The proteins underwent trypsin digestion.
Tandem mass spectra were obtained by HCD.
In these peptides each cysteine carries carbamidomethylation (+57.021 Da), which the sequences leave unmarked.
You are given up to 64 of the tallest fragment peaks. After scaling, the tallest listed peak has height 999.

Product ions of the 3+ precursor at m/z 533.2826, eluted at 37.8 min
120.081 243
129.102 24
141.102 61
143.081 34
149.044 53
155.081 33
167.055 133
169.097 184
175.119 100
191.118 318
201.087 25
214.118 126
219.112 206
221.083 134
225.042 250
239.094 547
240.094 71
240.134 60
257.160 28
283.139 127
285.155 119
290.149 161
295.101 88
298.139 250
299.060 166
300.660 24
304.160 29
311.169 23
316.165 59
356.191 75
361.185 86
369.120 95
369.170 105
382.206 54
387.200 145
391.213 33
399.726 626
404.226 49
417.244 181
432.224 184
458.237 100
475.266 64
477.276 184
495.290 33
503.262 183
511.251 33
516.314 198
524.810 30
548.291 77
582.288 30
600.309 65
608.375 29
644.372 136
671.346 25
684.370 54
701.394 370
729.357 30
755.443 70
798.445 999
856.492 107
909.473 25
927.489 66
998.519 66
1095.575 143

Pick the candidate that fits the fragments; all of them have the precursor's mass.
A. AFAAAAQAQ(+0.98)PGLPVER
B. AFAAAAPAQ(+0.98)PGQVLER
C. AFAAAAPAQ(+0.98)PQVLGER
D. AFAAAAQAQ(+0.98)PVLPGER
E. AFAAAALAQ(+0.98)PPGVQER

AFAAAAPAQ(+0.98)PGQVLER, choice B. Matched b and y ion counts: 9 for A, 19 for B, 16 for C, 10 for D and 9 for E.

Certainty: near certain, 99%
Marked peaks:
| m/z | ion |
|---|---|
| 120.08 | imm(F) |
| 141.10 | internal-AP-CO |
| 143.08 | internal-AA |
| 155.08 | internal-PG |
| 169.10 | internal-AP |
| 175.12 | y1 |
| 191.12 | a2 |
| 201.09 | internal-AQ(+0.98) |
| 214.12 | internal-AAA |
| 219.11 | b2 |
| 240.13 | internal-AAP |
| 283.14 | internal-PGQ |
| 285.16 | internal-GQV |
| 290.15 | b3 |
| 298.14 | internal-PAQ(+0.98) |
| 304.16 | y2 |
| 311.17 | internal-AAAP |
| 361.19 | b4 |
| 382.21 | internal-PGQV |
| 391.21 | y7-NH3^2 |
| 399.73 | y7^2 |
| 404.23 | a5 |
| 417.24 | y3 |
| 432.22 | b5 |
| 475.27 | a6 |
| 495.29 | internal-PGQVL |
| 503.26 | b6 |
| 516.31 | y4 |
| 548.29 | y10^2 |
| 600.31 | b7 |
| 644.37 | y5 |
| 671.35 | b8 |
| 684.37 | y6-NH3 |
| 701.39 | y6 |
| 798.45 | y7 |
| 909.47 | y8-H2O |
| 927.49 | y8 |
| 998.52 | y9 |
| 1095.58 | y10 |